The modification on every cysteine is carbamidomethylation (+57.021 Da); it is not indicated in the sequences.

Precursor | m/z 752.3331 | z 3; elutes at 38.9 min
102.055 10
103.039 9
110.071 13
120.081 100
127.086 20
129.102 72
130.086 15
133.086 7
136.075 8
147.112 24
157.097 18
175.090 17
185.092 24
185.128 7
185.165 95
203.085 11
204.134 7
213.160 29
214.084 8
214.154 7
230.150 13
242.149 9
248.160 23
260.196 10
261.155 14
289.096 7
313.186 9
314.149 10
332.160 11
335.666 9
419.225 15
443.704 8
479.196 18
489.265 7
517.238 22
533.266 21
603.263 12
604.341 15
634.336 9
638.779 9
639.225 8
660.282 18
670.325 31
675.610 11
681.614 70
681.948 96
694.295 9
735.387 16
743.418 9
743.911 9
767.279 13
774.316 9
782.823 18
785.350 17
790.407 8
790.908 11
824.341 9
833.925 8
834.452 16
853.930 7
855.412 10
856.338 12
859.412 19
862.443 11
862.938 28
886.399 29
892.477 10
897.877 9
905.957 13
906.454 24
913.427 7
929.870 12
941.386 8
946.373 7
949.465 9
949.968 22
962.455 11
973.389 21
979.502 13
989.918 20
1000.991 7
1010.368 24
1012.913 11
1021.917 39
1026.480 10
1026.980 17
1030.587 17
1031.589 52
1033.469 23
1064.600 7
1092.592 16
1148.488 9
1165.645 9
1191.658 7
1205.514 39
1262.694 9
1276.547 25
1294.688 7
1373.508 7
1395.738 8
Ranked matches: {"VIPSFM(ox)CQAGDFTN(deam)HNGTGGK": "very high"}
Mods: oxidation on M6 and deamidation on N14; Bond coverage: 17 of 20; Protein's organism: Homo sapiens; Precursor neutral mass: 2253.977 Da; Stretches of unproven order: V1-I2, C7-Q8, G17-T18
What each peak is: {"imm H": 110.071, "imm F": 120.081, "y(1)-H2O": 129.102, "y(1)-NH3": 130.086, "y(1)": 147.112, "a(2)": 185.165, "y(2)": 204.134, "b(2)": 213.160, "y(3)": 261.155, "internal-PSF-H2O": 314.149, "internal-PSF": 332.160, "y(7)²⁺": 335.666, "y(5)": 419.225, "y(9)²⁺": 443.704, "internal-PSFM(ox)": 479.196, "y(10)²⁺": 517.238, "y(6)": 533.266, "y(12)²⁺": 603.263, "y(13)²⁺": 638.779, "internal-PSFM(ox)C": 639.225, "y(7)": 670.325, "y(19)³⁺": 681.614, "y(19)³⁺ 13C": 681.948, "y(14)-NH3²⁺": 694.295, "internal-PSFM(ox)CQ": 767.279, "y(15)-NH3²⁺": 774.316, "y(15)²⁺": 782.823, "y(8)": 785.350, "y(16)-CH4SO²⁺": 824.341, "y(16)²⁺": 856.338, "y(9)": 886.399, "y(17)-CH4SO²⁺": 897.877, "y(17)²⁺": 929.870, "y(18)-CH4SO²⁺": 941.386, "y(18)²⁺": 973.389, "y(19)-CH4SO²⁺": 989.918, "y(19)-H2O²⁺": 1012.913, "y(19)²⁺": 1021.917, "y(10)": 1033.469, "y(11)": 1148.488, "y(12)": 1205.514, "y(13)": 1276.547}

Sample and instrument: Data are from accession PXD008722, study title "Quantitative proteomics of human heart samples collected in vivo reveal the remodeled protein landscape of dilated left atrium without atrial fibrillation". The sample is from Homo sapiens. The sample: material: right atrium biopsy; clinical group: mitral valve regurgitation; fraction: 4. The digestion used trypsin. Fragmentation was carried out by HCD, with Q Exactive as the instrument.